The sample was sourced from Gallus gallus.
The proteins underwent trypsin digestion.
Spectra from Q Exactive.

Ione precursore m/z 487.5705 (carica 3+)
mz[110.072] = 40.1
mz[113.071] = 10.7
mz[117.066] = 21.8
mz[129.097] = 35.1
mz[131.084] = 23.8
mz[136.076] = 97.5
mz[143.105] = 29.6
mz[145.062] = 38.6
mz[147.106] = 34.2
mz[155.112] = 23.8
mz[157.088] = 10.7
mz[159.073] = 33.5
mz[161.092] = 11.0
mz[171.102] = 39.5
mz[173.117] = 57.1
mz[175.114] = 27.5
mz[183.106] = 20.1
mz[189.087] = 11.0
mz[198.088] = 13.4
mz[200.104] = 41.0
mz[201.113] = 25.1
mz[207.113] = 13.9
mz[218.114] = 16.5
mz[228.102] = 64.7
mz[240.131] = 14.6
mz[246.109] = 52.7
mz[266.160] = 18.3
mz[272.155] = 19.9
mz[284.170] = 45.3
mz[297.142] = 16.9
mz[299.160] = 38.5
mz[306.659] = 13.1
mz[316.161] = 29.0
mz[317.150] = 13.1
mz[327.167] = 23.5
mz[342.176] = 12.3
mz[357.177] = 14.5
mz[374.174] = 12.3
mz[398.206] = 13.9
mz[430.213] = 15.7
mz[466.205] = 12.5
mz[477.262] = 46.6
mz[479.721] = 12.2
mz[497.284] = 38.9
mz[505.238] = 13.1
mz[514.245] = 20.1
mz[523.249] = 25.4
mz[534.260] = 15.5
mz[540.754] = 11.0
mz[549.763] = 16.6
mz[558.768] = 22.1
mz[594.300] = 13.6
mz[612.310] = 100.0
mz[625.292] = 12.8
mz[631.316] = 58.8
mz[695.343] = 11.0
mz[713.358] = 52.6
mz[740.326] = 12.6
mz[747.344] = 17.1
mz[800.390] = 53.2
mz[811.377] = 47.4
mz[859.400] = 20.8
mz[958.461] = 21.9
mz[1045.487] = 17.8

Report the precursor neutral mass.
From (m/z − 1.00728) × 3 we get 1459.690 Da.

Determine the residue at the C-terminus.
Lysine, K.

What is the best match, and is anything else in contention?
SGTVASGTSTN[Deamidated]GGVHK
Posterior probability: 99%

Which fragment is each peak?
ion	m/z
y6	612.310
y8	800.390
b3	246.109
y7	713.358
y2	284.170
imm H	110.072
y5	497.284
b2	145.062
y11++	523.249
b4-H2O	327.167
y12++	558.768
y10	958.461
a2	117.066
y11-H2O++	514.245
y2-H2O	266.160
y11	1045.487
y12-H2O++	549.763
a3	218.114
b5-H2O	398.206
y6++	306.659
y7-H2O	695.343

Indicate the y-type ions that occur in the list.
y2, y5, y6, y7, y8, y10, y11 and y12.